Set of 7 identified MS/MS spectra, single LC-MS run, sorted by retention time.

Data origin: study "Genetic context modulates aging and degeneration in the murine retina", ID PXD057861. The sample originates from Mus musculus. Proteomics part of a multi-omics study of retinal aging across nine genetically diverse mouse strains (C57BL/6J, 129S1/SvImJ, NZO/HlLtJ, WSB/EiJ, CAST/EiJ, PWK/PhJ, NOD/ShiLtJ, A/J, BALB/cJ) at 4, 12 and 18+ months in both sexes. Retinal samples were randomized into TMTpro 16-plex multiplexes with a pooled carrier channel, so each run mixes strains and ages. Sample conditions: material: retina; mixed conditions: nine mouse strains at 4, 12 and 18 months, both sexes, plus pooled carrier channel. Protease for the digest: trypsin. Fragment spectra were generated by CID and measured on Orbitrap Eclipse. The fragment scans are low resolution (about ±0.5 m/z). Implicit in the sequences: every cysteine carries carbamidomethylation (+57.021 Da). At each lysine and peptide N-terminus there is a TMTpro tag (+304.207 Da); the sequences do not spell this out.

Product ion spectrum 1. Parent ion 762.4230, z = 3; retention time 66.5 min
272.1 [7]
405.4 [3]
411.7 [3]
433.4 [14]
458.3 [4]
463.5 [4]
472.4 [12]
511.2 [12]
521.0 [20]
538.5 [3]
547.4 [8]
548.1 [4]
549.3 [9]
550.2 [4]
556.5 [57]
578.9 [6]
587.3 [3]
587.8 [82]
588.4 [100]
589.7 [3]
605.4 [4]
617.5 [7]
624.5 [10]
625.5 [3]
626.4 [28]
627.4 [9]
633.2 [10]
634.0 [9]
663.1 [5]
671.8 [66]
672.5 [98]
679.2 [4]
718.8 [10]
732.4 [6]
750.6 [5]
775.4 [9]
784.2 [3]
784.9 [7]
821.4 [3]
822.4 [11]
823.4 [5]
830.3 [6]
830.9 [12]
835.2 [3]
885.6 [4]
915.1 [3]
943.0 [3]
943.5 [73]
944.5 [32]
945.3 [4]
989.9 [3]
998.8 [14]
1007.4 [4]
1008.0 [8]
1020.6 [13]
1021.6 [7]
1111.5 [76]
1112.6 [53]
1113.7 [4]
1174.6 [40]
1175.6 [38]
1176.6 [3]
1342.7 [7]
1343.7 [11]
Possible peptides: {"GAPSTGPAPAPGPTPVPASVPR": 0.99}
Share of listed intensity explained: 65%; Backbone bonds with an ion: 11 of 21; Precursor neutral mass: 2284.247 Da
Peak annotations:
272.1 y2
405.4 a2
411.7 y8^2+
433.4 b2
458.3 y4
472.4 b8^2+
511.2 y5-H2O or y10^2+
521.0 b9^2+
556.5 b10^2+
587.8 y12^2+
617.5 b4
624.5 b12-H2O^2+
626.4 y6
627.4 y6 13C
633.2 b12^2+
671.8 y14^2+
732.4 b14^2+
775.4 b6
821.4 b16-H2O^2+
822.4 y8
823.4 y8 13C
830.9 b16^2+
835.2 y18^2+
943.5 b8
944.5 b8 13C
998.8 b20-H2O^2+
1020.6 y10
1021.6 y10 13C
1111.5 b10
1112.6 b10 13C
1174.6 y12
1342.7 y14

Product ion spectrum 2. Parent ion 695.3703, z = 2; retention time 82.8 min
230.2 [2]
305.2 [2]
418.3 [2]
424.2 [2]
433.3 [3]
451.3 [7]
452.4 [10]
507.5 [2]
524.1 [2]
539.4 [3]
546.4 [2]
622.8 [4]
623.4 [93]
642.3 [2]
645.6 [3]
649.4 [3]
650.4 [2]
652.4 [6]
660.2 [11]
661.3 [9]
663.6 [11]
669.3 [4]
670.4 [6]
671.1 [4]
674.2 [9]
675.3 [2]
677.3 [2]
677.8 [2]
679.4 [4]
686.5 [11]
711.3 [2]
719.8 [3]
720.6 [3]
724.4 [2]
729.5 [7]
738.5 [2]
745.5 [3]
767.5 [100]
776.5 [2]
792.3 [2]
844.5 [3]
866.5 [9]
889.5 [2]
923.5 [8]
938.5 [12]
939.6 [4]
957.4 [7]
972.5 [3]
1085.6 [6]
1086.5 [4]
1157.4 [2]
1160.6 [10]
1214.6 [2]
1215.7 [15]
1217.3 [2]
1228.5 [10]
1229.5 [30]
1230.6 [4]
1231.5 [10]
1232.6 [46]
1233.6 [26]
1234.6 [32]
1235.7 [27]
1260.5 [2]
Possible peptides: {"FSIDVGYER": 0.99}
Share of listed intensity explained: 43%; Backbone bonds with an ion: 7 of 8; Precursor neutral mass: 1388.726 Da; Termini: one end was not made by the enzyme
Peak annotations:
452.4 b1
539.4 b2
623.4 y5
652.4 b3
686.5 precursor-H2O^2+
767.5 b4
866.5 b5
923.5 b6
938.5 y8
939.6 y8 13C
1215.7 b8

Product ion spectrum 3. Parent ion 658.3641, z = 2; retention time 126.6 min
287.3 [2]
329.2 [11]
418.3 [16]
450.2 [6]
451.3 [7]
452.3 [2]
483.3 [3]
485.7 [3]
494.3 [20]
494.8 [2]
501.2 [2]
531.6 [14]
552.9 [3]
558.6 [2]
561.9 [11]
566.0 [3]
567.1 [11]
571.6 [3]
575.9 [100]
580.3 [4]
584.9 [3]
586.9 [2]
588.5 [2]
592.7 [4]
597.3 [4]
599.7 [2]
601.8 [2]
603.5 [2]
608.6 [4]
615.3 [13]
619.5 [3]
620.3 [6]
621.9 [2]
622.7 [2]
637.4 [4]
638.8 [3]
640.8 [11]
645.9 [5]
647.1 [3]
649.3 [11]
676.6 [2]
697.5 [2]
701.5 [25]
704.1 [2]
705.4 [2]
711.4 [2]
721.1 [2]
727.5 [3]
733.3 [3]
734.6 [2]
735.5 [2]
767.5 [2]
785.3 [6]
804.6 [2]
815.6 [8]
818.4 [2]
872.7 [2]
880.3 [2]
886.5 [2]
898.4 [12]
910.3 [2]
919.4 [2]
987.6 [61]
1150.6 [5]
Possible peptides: {"IIGINGDYF": 0.99}
Share of listed intensity explained: 41%; Backbone bonds with an ion: 7 of 8; Precursor neutral mass: 1314.714 Da; Termini: one end was not made by the enzyme
Peak annotations:
329.2 y2
418.3 b1
483.3 y4-H2O
531.6 b2
597.3 y5-H2O
615.3 y5
649.3 precursor-H2O^2+
701.5 b4
785.3 y7
815.6 b5
872.7 b6
898.4 y8
987.6 b7
1150.6 b8

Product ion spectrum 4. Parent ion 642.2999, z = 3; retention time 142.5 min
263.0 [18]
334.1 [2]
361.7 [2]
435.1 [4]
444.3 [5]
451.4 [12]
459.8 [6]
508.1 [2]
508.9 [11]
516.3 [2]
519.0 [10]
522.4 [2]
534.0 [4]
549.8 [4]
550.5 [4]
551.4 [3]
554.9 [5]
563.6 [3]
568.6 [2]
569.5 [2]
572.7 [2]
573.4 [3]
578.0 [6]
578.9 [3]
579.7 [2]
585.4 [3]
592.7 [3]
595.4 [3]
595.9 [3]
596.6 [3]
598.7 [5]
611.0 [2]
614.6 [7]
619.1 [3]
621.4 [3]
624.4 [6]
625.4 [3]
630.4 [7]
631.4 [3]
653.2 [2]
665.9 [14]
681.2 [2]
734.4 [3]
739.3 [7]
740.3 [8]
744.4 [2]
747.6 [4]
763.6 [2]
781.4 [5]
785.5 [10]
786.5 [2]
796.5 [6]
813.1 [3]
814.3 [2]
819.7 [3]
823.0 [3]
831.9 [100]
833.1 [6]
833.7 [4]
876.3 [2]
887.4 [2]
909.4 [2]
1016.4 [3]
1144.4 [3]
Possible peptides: {"SCSTFEQWFNAPF": 0.90}
Share of listed intensity explained: 46%; Backbone bonds with an ion: 7 of 12; Precursor neutral mass: 1923.878 Da; Termini: one end was not made by the enzyme
Peak annotations:
263.0 y2
334.1 y3
508.9 b6^2+
595.4 y5
665.9 b8^2+
740.3 b4
781.4 y6
831.9 b11^2+
887.4 b5
909.4 y7
1016.4 b6
1144.4 b7

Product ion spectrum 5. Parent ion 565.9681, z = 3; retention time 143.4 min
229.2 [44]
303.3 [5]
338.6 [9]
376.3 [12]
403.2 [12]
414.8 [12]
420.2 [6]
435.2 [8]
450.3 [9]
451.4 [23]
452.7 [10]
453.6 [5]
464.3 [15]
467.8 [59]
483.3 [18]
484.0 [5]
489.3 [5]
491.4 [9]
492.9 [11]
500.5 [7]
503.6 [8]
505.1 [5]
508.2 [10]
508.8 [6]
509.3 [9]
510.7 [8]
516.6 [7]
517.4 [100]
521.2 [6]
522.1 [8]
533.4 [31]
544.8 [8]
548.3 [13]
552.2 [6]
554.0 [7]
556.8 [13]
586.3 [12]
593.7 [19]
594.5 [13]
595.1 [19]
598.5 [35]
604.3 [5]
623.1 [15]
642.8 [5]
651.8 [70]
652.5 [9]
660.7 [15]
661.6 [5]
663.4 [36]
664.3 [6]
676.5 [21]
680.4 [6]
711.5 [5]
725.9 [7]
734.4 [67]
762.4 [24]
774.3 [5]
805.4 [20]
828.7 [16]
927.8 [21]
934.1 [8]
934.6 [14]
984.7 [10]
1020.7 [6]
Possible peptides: {"WGQEEVSSIFPL": 0.90}
Share of listed intensity explained: 52%; Backbone bonds with an ion: 9 of 11; Precursor neutral mass: 1694.882 Da; Termini: one end was not made by the enzyme
Peak annotations:
229.2 y2
376.3 y3
467.8 b5^2+
489.3 y4
491.4 b1
508.2 b6-H2O^2+
517.4 b6^2+
548.3 b2
604.3 b8^2+
651.8 b9-H2O^2+
660.7 b9^2+
663.4 y6
664.3 y6 13C
676.5 b3
734.4 b10^2+
762.4 y7
805.4 b4
934.6 b5
1020.7 y9

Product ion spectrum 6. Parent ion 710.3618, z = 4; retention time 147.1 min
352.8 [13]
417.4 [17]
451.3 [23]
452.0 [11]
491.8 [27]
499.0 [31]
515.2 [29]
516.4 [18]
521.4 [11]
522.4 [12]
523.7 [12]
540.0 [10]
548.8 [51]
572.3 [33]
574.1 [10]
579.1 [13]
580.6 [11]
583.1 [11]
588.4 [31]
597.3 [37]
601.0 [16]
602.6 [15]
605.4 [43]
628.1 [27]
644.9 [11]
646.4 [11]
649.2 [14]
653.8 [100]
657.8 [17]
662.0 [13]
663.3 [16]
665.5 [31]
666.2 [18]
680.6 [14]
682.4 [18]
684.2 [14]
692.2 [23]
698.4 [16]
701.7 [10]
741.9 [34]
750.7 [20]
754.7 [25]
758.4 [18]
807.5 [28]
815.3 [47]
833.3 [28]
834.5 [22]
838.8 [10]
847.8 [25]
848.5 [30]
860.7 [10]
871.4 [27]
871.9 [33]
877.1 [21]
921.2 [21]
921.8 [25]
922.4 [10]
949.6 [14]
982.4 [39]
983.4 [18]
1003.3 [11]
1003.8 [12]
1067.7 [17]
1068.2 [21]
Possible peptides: {"TQAVEYFGEWILNPSNYAFQR via the M+1 peak": 0.99}
Share of listed intensity explained: 26%; Backbone bonds with an ion: 9 of 20; Precursor neutral mass: 2837.418 Da (M+1 peak)
Peak annotations:
521.4 y4
548.8 y9^2+
605.4 b3 or y10^2+
662.0 y11^2+
684.2 y5
758.4 b10^2+
815.3 b11^2+
833.3 b5
847.8 y14^2+
871.9 b12^2+
982.4 y8
983.4 y8 13C
1003.3 y16^2+
1067.7 y17^2+

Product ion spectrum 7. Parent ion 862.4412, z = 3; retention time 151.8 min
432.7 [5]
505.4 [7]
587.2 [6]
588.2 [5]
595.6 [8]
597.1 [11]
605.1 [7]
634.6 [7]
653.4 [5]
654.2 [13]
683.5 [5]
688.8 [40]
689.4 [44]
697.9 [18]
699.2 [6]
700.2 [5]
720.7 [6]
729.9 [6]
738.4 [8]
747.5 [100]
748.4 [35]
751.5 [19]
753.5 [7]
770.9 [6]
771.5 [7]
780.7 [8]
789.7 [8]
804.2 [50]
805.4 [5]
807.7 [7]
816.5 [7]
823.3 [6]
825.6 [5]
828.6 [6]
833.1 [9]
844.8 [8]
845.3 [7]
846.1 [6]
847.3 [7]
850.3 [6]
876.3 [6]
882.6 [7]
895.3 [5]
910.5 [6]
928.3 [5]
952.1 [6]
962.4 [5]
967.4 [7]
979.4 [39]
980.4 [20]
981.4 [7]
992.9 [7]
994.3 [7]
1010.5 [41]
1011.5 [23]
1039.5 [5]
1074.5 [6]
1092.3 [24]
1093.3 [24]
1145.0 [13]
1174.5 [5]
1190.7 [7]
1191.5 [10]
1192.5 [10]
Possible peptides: {"TVFTEQPTWVIDPIDGTTNF": 0.90}
Share of listed intensity explained: 45%; Backbone bonds with an ion: 6 of 19; Precursor neutral mass: 2584.302 Da; Termini: one end was not made by the enzyme
Peak annotations:
654.2 y6
697.9 b9^2+
747.5 b10^2+
753.5 b4
804.2 b11^2+
847.3 y8-NH3
979.4 y9
980.4 y9 13C
1010.5 b6
1011.5 b6 13C
1074.5 y10-H2O
1092.3 y10
1145.0 b18-H2O^2+ or b18-NH3^2+
1191.5 y11